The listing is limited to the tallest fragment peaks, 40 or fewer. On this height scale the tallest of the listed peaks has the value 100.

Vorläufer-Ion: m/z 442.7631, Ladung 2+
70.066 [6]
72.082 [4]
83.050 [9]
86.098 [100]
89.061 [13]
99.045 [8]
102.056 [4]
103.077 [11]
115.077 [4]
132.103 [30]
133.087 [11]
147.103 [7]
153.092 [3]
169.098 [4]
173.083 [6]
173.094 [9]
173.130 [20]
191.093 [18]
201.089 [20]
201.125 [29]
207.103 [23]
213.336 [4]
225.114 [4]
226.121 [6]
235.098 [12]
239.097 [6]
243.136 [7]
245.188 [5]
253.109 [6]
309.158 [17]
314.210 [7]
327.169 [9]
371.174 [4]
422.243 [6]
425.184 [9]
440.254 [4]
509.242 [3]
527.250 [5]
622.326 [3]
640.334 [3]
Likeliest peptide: AEIPAGTIL
Confidence in the match: high, 90%
Other possibilities: none
PTMs: none
Formula: C40H69N9O13
Monoisotopic mass: 883.5015 Da
Matched intensity: 43%
Backbone bonds with an ion: 3 of 8
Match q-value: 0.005
Protein: Ribonucleases P/MRP protein subunit POP1 (POP1, Q99575)
Measured neutral mass: 883.512 Da
Residues whose order the peaks leave open: A1-E2, I3-T7
Interpreted peaks:
- y1+, 132.103
- y2+, 245.188
- b2+, 201.089
- b7+, 640.334
- b7-H2O+, 622.326
- a2+, 173.094
- PAG internal, 226.121
- PAGT internal, 327.169
- PAGTI internal, 440.254
- imm(P), 70.066
- imm(L/I), 86.098
- imm(E), 102.056

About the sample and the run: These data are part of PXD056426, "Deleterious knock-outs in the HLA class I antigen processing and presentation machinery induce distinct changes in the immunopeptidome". Sample origin: Homo sapiens. Sample details: strain: HAP1; material: cultured cells; extract: HLA class I immunopeptides (W6/32 immunoprecipitation). No enzymatic digestion preceded the measurement of these peptides. MS/MS on Q Exactive HF, fragmentation by HCD.